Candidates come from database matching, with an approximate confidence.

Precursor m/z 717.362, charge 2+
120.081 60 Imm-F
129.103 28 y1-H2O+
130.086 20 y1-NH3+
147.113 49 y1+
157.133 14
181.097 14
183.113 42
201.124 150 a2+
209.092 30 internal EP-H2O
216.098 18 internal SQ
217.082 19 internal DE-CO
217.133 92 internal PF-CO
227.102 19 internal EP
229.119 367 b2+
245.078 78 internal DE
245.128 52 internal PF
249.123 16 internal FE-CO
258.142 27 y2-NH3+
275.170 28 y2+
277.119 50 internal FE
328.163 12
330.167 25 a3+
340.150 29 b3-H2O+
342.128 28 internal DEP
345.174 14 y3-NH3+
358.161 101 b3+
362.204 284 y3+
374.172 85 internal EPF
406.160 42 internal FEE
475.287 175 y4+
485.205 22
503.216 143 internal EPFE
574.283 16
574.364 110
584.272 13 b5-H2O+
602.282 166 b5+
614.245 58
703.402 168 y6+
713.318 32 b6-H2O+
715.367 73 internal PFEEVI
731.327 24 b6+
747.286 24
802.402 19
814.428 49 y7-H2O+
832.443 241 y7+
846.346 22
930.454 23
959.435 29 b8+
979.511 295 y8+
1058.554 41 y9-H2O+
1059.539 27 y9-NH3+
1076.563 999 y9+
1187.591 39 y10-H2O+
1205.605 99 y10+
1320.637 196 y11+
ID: IDEPFEEVISQK 99%
PTMs: none
Elemental formula: C64H100N14O23
Backbone bonds with an ion: 10 of 11
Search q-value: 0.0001
Species: Trichoplusia ni

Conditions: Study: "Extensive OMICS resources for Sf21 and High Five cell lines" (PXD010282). The study's record names Spodoptera frugiperda and Trichoplusia ni. Sample conditions: strain: High Five; material: cells; extract: tryptic peptides, high pH reversed-phase prefractionated; method: MaxQuant Andromeda peak list, HCD FTMS. Digestion enzyme: trypsin. Fragment m/z values are singly charged equivalents where a charge could be assigned, and as recorded otherwise.